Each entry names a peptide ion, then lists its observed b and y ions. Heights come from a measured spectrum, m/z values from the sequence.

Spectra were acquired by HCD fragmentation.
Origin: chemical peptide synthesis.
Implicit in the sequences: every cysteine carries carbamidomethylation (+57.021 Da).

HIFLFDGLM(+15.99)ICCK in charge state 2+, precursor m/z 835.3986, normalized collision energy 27
147.113 <4>(y1) 251.150 <100>(b2) 307.143 <5>(y2) 398.219 <23>(b3) 467.174 <14>(y3)
511.303 <18>(b4) 580.258 <9>(y4) 658.371 <11>(b5) 710.327 <3>(y11(2+)) 727.294 <5>(y5)
766.869 <3>(y12(2+)) 773.398 <18>(b6) 897.399 <23>(y7) 943.504 <5>(b8) 1012.426 <19>(y8)
1090.539 <4>(b9) 1159.495 <25>(y9) 1203.623 <4>(b10) 1272.578 <22>(y10) 1419.647 <57>(y11)

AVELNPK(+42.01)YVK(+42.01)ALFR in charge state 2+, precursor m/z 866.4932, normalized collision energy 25
171.113 <11>(b2) 175.119 <2>(y1) 300.155 <27>(b3) 322.187 <7>(y2) 413.239 <12>(b4)
435.271 <4>(y3) 506.309 <8>(y4) 527.282 <19>(b5) 603.356 <57>(y9(2+)) 624.335 <2>(b6)
660.377 <16>(y10(2+)) 676.414 <10>(y5) 716.919 <5>(y11(2+)) 775.482 <10>(y6) 781.440 <3>(y12(2+))
794.441 <2>(b7) 938.546 <13>(y7) 957.504 <3>(b8) 1056.572 <3>(b9) 1108.651 <5>(y8)
1205.704 <100>(y9) 1226.678 <2>(b10) 1297.715 <1>(b11) 1319.747 <28>(y10) 1410.799 <1>(b12)
1432.831 <3>(y11) 1561.874 <2>(y12)

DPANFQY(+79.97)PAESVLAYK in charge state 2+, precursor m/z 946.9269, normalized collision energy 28
147.113 <5>(y1) 213.087 <13>(b2) 284.124 <20>(b3) 310.176 <23>(y2) 381.213 <17>(y3)
398.167 <36>(b4) 494.297 <19>(y4) 545.235 <24>(b5) 593.366 <3>(y5) 673.294 <14>(b6)
680.398 <10>(y6) 889.413 <11>(y15(2+)) 916.324 <26>(b7) 977.530 <100>(y9) 1220.560 <39>(y10)
1348.618 <6>(y11) 1495.687 <21>(y12) 1609.730 <5>(y13)

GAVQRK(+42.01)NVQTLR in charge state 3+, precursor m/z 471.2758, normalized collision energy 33
129.066 <6>(b2) 175.119 <14>(y1) 228.134 <10>(b3) 389.251 <22>(y3) 398.725 <3>(b7(2+))
448.259 <4>(b8(2+)) 512.294 <4>(b5) 517.309 <48>(y4) 528.817 <20>(y8(2+)) 592.847 <100>(y9(2+))
616.378 <12>(y5) 642.381 <71>(y10(2+)) 682.399 <6>(b6) 730.421 <5>(y6) 796.442 <9>(b7)
895.511 <3>(b8)

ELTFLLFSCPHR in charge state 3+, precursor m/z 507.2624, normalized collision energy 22
175.119 <4>(y1) 205.119 <1>(y3(2+)) 243.134 <12>(b2) 285.134 <6>(y4(2+)) 328.650 <15>(y5(2+))
344.182 <3>(b3) 402.185 <73>(y6(2+)) 409.231 <17>(y3) 458.727 <100>(y7(2+)) 515.269 <91>(y8(2+))
569.261 <7>(y4) 588.803 <47>(y9(2+)) 604.334 <2>(b5) 639.327 <60>(y10(2+)) 656.293 <21>(y5)
695.869 <3>(y11(2+)) 717.418 <1>(b6) 803.362 <18>(y6) 916.446 <6>(y7) 1029.530 <2>(y8)

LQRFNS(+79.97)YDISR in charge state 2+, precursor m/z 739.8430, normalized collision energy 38
175.119 <81>(y1) 242.150 <27>(b2) 262.151 <24>(y2) 375.235 <100>(y3) 398.251 <32>(b3)
490.262 <10>(y4) 653.325 <15>(y5) 659.362 <15>(b5)

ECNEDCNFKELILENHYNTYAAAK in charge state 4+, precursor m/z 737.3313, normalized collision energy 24
147.113 <5>(y1) 218.150 <6>(y2) 289.187 <3>(y3) 290.081 <19>(b2) 360.224 <3>(y4)
404.123 <2>(b3) 465.561 <2>(y12(3+)) 503.256 <4>(y13(3+)) 519.754 <4>(y9(2+)) 523.287 <2>(y5)
540.951 <2>(y14(3+)) 576.775 <14>(y10(2+)) 624.335 <2>(y6) 626.663 <10>(y16(3+)) 641.297 <15>(y11(2+))
648.193 <1>(b5) 663.740 <2>(b10(2+)) 675.686 <8>(y17(3+)) 682.628 <1>(b16(3+)) 697.839 <56>(y12(2+))
713.701 <13>(y18(3+)) 738.378 <44>(y7) 754.381 <53>(y13(2+)) 767.044 <37>(y19(3+)) 805.386 <90>(y20(3+))
810.923 <19>(y14(2+)) 848.401 <37>(y21(3+)) 875.444 <31>(y15(2+)) 886.415 <100>(y22(3+)) 901.441 <9>(y8)
934.071 <1>(b23(3+)) 939.491 <3>(y16(2+)) 939.758 <3>(y23(3+)) 1013.026 <1>(y17(2+)) 1038.500 <2>(y9)
1070.047 <1>(y18(2+)) 1150.062 <1>(y19(2+)) 1152.543 <2>(y10) 1207.576 <2>(y20(2+)) 1394.670 <1>(y12)

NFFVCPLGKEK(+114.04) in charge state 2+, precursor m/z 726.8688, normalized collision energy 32
261.156 <8>(y1) 262.119 <44>(b2) 390.198 <5>(y2) 393.229 <3>(y6(2+)) 409.187 <83>(b3)
473.245 <9>(y7(2+)) 508.255 <9>(b4) 518.293 <11>(y3) 575.315 <33>(y4) 596.313 <2>(y9(2+))
668.286 <3>(b5) 688.399 <9>(y5) 785.452 <100>(y6) 945.482 <60>(y7) 1044.551 <29>(y8)
1191.619 <19>(y9)

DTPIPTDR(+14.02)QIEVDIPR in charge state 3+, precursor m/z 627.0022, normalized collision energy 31
217.082 <3>(b2) 272.172 <1>(y2) 314.135 <3>(b3) 385.256 <9>(y3) 427.219 <1>(b4)
485.272 <4>(y8(2+)) 570.330 <4>(y9(2+)) 599.351 <2>(y5) 627.844 <2>(y10(2+)) 678.367 <2>(y11(2+))
726.894 <100>(y12(2+)) 728.394 <1>(y6) 783.436 <4>(y13(2+)) 831.962 <22>(y14(2+))

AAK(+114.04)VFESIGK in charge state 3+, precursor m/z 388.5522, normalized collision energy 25
143.081 <26>(b2) 147.113 <11>(y1) 159.113 <6>(y3(2+)) 193.113 <10>(b3(2+)) 204.134 <70>(y2)
316.182 <3>(b5(2+)) 317.218 <23>(y3) 340.684 <10>(y6(2+)) 385.219 <57>(b3) 404.250 <86>(y4)
484.288 <33>(b4) 511.287 <16>(y8(2+)) 533.293 <100>(y5) 546.806 <4>(y9(2+)) 631.356 <15>(b5)
680.361 <84>(y6) 779.430 <24>(y7)

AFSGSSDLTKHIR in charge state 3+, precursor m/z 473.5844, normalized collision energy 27
175.119 <2>(y1) 219.113 <10>(b2) 288.203 <2>(y2) 306.145 <1>(b3) 384.248 <2>(y6(2+))
425.262 <5>(y3) 441.761 <1>(y7(2+)) 485.277 <3>(y8(2+)) 528.793 <6>(y9(2+)) 553.357 <3>(y4)
557.304 <17>(y10(2+)) 600.820 <100>(y11(2+)) 654.405 <4>(y5) 674.354 <5>(y12(2+)) 767.489 <2>(y6)
882.516 <2>(y7) 969.548 <1>(y8)